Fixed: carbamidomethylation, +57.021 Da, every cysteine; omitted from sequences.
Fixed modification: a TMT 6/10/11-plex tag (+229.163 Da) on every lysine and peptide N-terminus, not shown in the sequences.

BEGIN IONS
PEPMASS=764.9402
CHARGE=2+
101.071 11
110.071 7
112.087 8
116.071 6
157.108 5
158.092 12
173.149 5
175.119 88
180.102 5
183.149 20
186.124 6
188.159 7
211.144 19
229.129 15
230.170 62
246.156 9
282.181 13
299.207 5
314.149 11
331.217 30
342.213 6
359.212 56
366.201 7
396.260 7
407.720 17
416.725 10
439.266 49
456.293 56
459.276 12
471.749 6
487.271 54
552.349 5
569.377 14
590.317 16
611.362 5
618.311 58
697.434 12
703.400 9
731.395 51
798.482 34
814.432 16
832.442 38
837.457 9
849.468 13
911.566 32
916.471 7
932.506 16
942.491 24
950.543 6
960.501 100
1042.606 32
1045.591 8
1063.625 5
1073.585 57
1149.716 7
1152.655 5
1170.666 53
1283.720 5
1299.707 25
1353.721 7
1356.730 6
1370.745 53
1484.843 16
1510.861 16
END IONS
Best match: EQMLTQIPLAR (high)
Mods: only the fixed ones; Molecular formula: C64[13C]4H118N17[15N]O19S; Mass error: +0.8 ppm; Intensity explained: 80%; Precursor neutral mass: 1527.866 Da
Ions assigned: y1 = 175.119; y2 = 246.156; y4 = 456.293; y5 = 569.377; y6 = 697.434; y7 = 798.482; y8 = 911.566; y9 = 1042.606; y10 = 1170.666; b1 = 359.212; b2 = 487.271; b3 = 618.311; b4 = 731.395; b5 = 832.442; b6 = 960.501; b7 = 1073.585; b9 = 1283.720; y1-H2O = 157.108; y1-NH3 = 158.092; y2-NH3 = 229.129; y3-NH3 = 342.213; y4-NH3 = 439.266; y5-NH3 = 552.349; y10-H2O = 1152.655; b5-H2O = 814.432; b6-H2O = 942.491; a1 = 331.217; a2 = 459.276; a3 = 590.317; a4 = 703.400; a6 = 932.506; a7 = 1045.591; int(IP-CO) = 183.149; int(IP) = 211.144; int(PLA) = 282.181; Imm-Q = 101.071; Imm-R-NH3 = 112.087; intact tag = 230.170

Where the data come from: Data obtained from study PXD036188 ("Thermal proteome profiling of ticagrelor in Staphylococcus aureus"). The origin of the sample is Staphylococcus aureus. Experimental condition: tmt mix: ticagrelor doses and temperatures (2D thermal proteome profiling). Enzyme used for proteolysis: trypsin. The experiment used Q Exactive as its mass spectrometer.